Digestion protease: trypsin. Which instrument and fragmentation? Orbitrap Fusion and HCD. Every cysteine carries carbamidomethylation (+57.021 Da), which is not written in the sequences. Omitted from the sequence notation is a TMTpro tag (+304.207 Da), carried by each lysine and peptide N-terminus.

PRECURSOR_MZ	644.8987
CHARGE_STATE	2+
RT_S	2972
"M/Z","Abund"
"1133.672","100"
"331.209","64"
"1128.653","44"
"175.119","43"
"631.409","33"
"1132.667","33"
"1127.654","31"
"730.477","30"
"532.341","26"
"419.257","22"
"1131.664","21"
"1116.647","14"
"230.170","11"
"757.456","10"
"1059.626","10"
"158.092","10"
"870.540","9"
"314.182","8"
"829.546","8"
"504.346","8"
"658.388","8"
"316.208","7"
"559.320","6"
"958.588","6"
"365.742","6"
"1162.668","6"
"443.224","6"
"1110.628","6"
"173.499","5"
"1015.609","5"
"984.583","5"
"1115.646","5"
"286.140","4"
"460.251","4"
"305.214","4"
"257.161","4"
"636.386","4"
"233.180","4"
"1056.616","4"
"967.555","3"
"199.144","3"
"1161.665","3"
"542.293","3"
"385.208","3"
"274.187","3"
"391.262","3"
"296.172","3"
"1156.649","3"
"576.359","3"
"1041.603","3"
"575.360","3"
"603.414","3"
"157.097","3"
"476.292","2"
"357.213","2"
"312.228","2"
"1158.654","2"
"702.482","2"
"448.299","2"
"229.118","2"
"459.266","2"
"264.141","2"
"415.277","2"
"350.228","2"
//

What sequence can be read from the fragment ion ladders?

Precursor m/z 644.8987, charge 2+, neutral mass 1287.783 Da.

y ladder (C-terminus first), start = water + proton (19.018):
y1 175.119: +156.101 = R
y2 274.187: +99.068 = V
y3 331.209: +57.022 = G
y4 460.251: +129.042 = E
y5 559.320: +99.069 = V
y6 658.388: +99.068 = V
y7 757.456: +99.068 = V
y8 870.540: +113.084 = L/I
How far from the last y ion to MH+? 418.25 = N with the terminal +304.21

b ladder from the N-terminus, baseline proton = 1.007:
b1 419.257: +418.250 = N with the terminal +304.21
b2 532.341: +113.084 = L/I
b3 631.409: +99.068 = V
b4 730.477: +99.068 = V
b5 829.546: +99.069 = V
b6 958.588: +129.042 = E
b7 1015.609: +57.021 = G
What is left from the last b ion to MH+ less water: 255.17 = a gap, perhaps R + V

Answer: the peptide is NIVVVEGVR, with calculated mass 1287.784 Da. The steps do not tell L from I, so the letters chosen there are not shown by the ladders.

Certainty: near certain, 99%
Assigned peaks:
- 157.097: int(GV)
- 158.092: y1-NH3
- 175.119: y1
- 199.144: int(VV)
- 229.118: int(VE)
- 257.161: y2-NH3
- 274.187: y2
- 286.140: int(VEG)
- 305.214: cleaved tag
- 312.228: int(IVV)
- 314.182: y3-NH3
- 331.209: y3
- 385.208: int(VVEG)
- 391.262: a1
- 419.257: b1
- 443.224: y4-NH3
- 460.251: y4
- 504.346: a2
- 532.341: b2
- 542.293: y5-NH3
- 559.320: y5
- 603.414: a3
- 631.409: b3
- 636.386: prec-NH3^2
- 658.388: y6
- 702.482: a4
- 730.477: b4
- 757.456: y7
- 829.546: b5
- 870.540: y8
- 958.588: b6
- 1015.609: b7